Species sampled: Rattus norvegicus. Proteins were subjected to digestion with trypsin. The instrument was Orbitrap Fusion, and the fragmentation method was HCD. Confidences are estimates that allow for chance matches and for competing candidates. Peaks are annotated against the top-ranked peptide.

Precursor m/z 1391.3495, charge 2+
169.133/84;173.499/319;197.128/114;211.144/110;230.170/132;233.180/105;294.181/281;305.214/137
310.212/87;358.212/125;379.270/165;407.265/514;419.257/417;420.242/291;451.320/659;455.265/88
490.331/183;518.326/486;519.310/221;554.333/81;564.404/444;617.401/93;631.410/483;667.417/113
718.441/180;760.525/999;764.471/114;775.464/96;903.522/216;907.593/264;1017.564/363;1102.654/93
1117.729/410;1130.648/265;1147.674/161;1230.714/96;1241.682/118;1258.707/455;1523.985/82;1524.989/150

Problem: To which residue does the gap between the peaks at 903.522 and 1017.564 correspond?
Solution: The gap equals 114.042 and corresponds to asparagine (N), which has a residue mass of 114.043.

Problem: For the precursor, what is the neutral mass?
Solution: 2780.684 Da, found by subtracting 1.00728 from the m/z and multiplying the difference by 2.

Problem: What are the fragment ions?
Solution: 169.13 = int PV-CO; 197.13 = int PV; 211.14 = int IP; 294.18 = int PPV; 305.21 = cleaved tag; 310.21 = int PVI; 358.21 = int PLF; 407.27 = int PPVI; 419.26 = b1; 451.32 = y1; 455.27 = int PLFP; 490.33 = a2; 518.33 = b2; 554.33 = int PLFPV; 564.40 = y2; 617.40 = int PPVIPL; 631.41 = b3; 667.42 = int PVIPLF; 718.44 = b4; 760.53 = y4; 775.46 = b5; 903.52 = b6; 907.59 = y5; 1017.56 = b7; 1102.65 = a8; 1117.73 = y7; 1130.65 = b8; 1230.71 = a9; 1241.68 = b9-NH3; 1258.71 = b9; 1523.99 = y11; 1524.99 = y11 isotope

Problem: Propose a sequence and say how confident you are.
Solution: (+304.21)-NVLSGQNLQPPVIPLFPVIK(+304.21)
Match confidence: firm, 99%

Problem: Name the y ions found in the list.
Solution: y1, y2, y4, y5, y7 and y11.

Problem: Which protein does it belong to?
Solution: Rap guanine nucleotide exchange factor 2 (Rapgef2, F1M386), residues 855 to 874.